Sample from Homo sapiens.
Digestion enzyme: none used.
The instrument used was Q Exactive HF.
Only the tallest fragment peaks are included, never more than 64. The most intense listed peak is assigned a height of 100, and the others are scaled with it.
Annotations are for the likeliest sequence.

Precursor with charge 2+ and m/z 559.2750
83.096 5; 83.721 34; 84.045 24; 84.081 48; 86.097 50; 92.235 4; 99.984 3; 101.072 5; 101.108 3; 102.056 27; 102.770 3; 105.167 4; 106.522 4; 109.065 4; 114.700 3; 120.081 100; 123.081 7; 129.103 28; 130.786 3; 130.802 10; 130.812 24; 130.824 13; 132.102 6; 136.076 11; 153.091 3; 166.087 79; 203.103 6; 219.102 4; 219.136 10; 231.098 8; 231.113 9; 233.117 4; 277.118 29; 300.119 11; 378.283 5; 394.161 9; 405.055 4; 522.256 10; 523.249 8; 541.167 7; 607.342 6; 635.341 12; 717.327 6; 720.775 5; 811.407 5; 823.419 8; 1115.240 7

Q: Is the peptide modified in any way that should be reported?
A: None to report.

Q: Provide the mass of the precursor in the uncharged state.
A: 1116.535 Da, which is the difference m/z − 1.00728 multiplied by 2.

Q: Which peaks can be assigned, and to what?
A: 166.09 = y1 +F | 522.26 = b4 | 635.34 = b5 +I | 823.42 = b7 +ST | 277.12 = y2-H2O | 101.11 = a1 | 607.34 = a5 | 203.10 = internal-TE-CO | 231.10 = internal-TE | 394.16 = internal-TEY | 84.05 = E-H2O immonium | 84.08 = K-NH3 immonium | 86.10 = L/I immonium | 102.06 = E immonium | 120.08 = F immonium | 136.08 = Y immonium

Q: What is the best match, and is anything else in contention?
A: KTEYISTEF, secure

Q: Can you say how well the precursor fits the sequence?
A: The mass error is +1.4 ppm, as the calculated m/z is 559.2742.

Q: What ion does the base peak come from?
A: That peak, m/z 120.081, is F immonium: the immonium ion of phenylalanine.

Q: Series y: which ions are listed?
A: y1.